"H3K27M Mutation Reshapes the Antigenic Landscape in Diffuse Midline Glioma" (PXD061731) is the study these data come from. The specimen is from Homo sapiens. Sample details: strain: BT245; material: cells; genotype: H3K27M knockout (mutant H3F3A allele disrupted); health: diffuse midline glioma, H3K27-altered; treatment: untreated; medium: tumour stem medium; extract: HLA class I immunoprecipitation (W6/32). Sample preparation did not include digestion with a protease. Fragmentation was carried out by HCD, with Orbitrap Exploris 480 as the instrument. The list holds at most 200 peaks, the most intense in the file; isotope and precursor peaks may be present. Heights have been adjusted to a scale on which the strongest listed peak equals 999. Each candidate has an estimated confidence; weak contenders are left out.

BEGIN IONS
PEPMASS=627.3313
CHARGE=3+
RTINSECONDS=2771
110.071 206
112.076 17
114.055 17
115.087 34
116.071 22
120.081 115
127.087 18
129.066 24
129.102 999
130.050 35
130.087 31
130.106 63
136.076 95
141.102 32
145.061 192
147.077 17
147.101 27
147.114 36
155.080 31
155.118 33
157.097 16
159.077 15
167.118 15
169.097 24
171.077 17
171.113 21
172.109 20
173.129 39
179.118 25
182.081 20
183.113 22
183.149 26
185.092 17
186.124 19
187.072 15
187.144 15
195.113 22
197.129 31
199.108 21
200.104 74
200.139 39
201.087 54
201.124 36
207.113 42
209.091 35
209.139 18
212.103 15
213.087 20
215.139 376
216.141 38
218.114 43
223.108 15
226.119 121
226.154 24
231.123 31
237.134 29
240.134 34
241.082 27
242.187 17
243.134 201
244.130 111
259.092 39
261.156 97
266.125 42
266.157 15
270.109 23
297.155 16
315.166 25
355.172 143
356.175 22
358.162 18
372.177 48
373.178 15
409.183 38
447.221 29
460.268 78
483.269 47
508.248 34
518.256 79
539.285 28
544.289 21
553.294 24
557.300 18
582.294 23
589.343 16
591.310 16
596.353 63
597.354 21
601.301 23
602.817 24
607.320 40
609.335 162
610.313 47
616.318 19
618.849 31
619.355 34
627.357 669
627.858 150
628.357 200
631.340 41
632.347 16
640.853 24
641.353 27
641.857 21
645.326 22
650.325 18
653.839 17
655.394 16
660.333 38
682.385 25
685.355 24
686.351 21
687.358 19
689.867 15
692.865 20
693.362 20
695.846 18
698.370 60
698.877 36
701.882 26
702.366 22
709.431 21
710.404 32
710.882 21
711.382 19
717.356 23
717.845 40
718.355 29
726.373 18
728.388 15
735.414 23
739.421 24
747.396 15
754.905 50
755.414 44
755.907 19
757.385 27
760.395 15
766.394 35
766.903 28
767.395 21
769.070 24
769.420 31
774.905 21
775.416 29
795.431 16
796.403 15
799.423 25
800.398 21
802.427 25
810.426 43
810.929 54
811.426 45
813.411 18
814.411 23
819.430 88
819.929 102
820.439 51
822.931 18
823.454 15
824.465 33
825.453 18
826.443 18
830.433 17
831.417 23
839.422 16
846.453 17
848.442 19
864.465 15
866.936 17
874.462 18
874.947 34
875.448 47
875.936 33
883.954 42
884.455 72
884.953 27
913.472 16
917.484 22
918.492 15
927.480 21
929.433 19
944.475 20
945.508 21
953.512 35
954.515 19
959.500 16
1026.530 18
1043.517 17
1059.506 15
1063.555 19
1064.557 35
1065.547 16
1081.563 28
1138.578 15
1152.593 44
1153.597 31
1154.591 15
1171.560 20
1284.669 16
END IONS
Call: LEELDKAQEDILKHQA (very strong, 99%)
Modified residues: none
Molecular formula: C81H134N22O29
Theoretical neutral mass: 1878.9687 Da
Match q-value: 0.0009
Protein: Band 4.1-like protein 2 (EPB41L2, O43491)
Location: 631-646
Species: Homo sapiens
Peak assignments: 218.114 y2, 355.172 y3, 483.269 y4, 596.353 y5, 709.431 y6, 824.465 y7, 953.512 y8, 1081.563 y9, 1152.593 y10, 640.853 y11(2+), 698.370 y12(2+), 754.905 y13(2+), 819.430 y14(2+), 883.954 y15(2+), 243.134 b2, 372.177 b3, 728.388 b6, 799.423 b7, 927.480 b8, 1171.560 b10, 200.104 y2-18, 201.087 y2-17, 1063.555 y9-18, 810.426 y14-18(2+), 874.947 y15-18(2+), 875.448 y15-17(2+), 822.931 b14-18(2+), 215.139 a2, 315.166 int(DKA), 358.162 int(ELD), 110.071 immonium H, 216.141 a2+i, 356.175 y3+i, 373.178 b3+i, 597.354 y5+i, 641.353 y11(2+)+i, 641.857 y11(2+)+2i, 698.877 y12(2+)+i, 810.929 y14-18(2+)+i, 811.426 y14-18(2+)+2i, 819.929 y14(2+)+i, 884.455 y15(2+)+i, 884.953 y15(2+)+2i, 954.515 y8+i, 1153.597 y10+i, 1154.591 y10+2i